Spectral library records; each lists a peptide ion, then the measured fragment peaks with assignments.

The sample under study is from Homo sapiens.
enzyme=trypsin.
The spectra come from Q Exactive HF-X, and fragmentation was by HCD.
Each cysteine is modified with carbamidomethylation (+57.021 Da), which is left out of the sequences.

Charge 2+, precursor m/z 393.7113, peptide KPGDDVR
274.188[100%] y_2
658.318[78%] y_6
175.120[25%] y_1
561.264[25%] y_5
129.103[24%]
385.137[21%] internal PGDD
329.663[12%] y_6(2+)
404.190[10%]
513.232[10%] b_5
389.215[9%] y_3
110.072[6%]
158.093[5%] y_1-NH3
681.335[5%]
270.109[4%] internal PGD
641.291[4%] y_6-NH3
257.161[4%] y_2-NH3
115.051[4%]
226.156[4%] b_2
385.198[4%] p-NH3(2+)
209.130[3%] b_2-NH3
496.208[3%] b_5-NH3
152.071[3%]
495.222[3%] b_5-H2O
155.082[3%] internal PG
504.243[3%] y_4
671.353[3%]
519.291[3%]
165.139[2%]
484.206[2%] internal PGDDV
116.071[2%]
432.258[2%]
112.087[2%] R-NH3 immonium
376.194[2%]
142.098[2%]
384.704[2%] p-H2O(2+)
640.306[2%] y_6-H2O
172.072[2%]
147.113[2%]
345.226[2%]
127.051[2%]
347.166[2%]
112.077[2%]
111.093[2%]
208.145[1%] b_2-H2O
128.082[1%]
367.127[1%]
181.134[1%]
115.087[1%]
456.213[1%]
145.061[1%]
209.093[1%]
127.087[1%] internal PG-CO
598.287[1%]
544.245[1%]
222.088[1%]
549.280[1%]
130.087[1%]
288.084[1%] internal GDD
131.082[1%]
398.205[1%] b_4
157.109[1%] y_1-H2O
387.153[1%] internal GDDV
686.316[1%]
478.197[1%]
Probability correct: 0.99